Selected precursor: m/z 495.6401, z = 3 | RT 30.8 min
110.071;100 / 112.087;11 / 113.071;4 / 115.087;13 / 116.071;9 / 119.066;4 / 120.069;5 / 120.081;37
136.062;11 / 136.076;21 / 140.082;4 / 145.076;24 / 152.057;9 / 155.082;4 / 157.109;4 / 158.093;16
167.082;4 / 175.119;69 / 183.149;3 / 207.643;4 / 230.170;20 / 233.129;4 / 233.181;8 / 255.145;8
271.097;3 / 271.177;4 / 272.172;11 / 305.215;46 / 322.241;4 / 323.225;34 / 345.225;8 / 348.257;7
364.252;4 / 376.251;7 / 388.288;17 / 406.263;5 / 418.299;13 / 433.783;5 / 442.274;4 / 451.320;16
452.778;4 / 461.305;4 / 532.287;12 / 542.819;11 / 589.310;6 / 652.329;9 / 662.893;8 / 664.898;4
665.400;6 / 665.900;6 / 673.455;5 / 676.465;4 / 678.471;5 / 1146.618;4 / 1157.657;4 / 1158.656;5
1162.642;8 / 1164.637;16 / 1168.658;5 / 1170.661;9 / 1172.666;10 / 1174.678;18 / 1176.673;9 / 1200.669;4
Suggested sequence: [TMTpro]-TMDK[TMTpro]IIR
Probability correct: 90%
Other candidates: nothing close
PTMs: a TMTpro tag on the N-terminus and a TMTpro tag on K4; Elemental formula: C53[13C]14H119N13[15N]4O17S; Precursor mass error: -3.8 ppm; Bonds covered: 4 of 6; Protein match: Ribosomal protein S6 kinase beta-2 (RPS6KB2, Q9UBS0); Residues: 277-283; Order not fixed by the main ion series: M2-D3
Peak labels: y1 = 175.119, b1 = 406.263, b3 = 652.329, b4^2 = 542.819, y1-18 = 157.109, y1-17 = 158.093, y2-17 = 271.177, Imm-R-17 = 112.087, intact tag = 305.215

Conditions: Origin (species): Homo sapiens. Sample details: strain: LNCaP; material: nuclear lysate. enzyme=trypsin. The peptide ions were fragmented by HCD; the mass spectrometer was Orbitrap Exploris 480.